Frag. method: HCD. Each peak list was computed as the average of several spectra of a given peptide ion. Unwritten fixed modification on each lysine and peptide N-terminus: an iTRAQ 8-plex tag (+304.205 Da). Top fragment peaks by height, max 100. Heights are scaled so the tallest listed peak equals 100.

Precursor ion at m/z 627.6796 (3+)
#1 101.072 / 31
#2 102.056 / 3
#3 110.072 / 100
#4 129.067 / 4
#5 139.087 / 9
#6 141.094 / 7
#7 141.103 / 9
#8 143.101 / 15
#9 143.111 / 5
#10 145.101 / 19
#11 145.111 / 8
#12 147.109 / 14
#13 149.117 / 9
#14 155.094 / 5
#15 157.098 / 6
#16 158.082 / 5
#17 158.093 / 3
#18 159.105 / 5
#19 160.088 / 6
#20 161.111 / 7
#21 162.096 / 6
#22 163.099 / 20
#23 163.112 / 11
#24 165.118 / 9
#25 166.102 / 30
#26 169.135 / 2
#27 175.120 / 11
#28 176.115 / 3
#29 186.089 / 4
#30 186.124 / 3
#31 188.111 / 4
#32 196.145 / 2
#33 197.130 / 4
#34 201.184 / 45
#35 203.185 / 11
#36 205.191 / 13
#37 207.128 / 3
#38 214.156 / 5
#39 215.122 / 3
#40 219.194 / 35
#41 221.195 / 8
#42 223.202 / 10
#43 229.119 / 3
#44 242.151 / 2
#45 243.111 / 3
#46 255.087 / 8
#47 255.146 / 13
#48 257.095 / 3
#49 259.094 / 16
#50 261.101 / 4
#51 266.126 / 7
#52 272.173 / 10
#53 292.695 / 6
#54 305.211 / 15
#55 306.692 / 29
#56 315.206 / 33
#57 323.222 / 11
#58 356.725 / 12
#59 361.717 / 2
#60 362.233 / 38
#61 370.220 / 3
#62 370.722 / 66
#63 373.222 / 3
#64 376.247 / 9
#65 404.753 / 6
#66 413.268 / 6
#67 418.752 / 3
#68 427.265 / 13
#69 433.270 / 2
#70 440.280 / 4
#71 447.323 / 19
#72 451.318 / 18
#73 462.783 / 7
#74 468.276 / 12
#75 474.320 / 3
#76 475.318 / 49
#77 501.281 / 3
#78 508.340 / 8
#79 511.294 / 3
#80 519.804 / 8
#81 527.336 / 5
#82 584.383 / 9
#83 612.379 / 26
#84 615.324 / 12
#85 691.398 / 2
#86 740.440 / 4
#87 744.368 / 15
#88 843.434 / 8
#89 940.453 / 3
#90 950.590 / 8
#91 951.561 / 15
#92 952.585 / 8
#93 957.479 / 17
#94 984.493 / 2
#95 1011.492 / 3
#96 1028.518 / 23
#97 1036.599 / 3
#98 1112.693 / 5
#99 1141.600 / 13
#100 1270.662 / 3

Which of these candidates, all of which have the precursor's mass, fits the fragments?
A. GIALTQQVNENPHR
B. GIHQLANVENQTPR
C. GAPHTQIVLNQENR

GIHQLANVENQTPR, listed as B.

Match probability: 99%
Ions assigned: 101.07 is Q immonium, 102.06 is E immonium, 110.07 is H immonium, 158.09 is y1-17, 175.12 is y1, 186.09 is int. AN, 214.16 is int. QL-28, 229.12 is int. VE, 242.15 is int. QL, 243.11 is int. NQ, 255.15 is y2-17, 266.13 is int. HQ, 272.17 is y2, 305.21 is cleaved tag, 306.69 is b3^2, 361.72 is b4-18^2, 362.23 is b1, 370.72 is b4^2, 373.22 is y3, 418.75 is b5-17^2, 427.27 is b5^2, 447.32 is a2, 462.78 is b6^2, 475.32 is b2, 501.28 is y4, 511.29 is b7-17^2, 519.80 is b7^2, 584.38 is a3, 612.38 is b3, 615.32 is y5, 740.44 is b4, 744.37 is y6, 843.43 is y7, 940.45 is y8-17, 957.48 is y8, 1011.49 is y9-17, 1028.52 is y9, 1141.60 is y10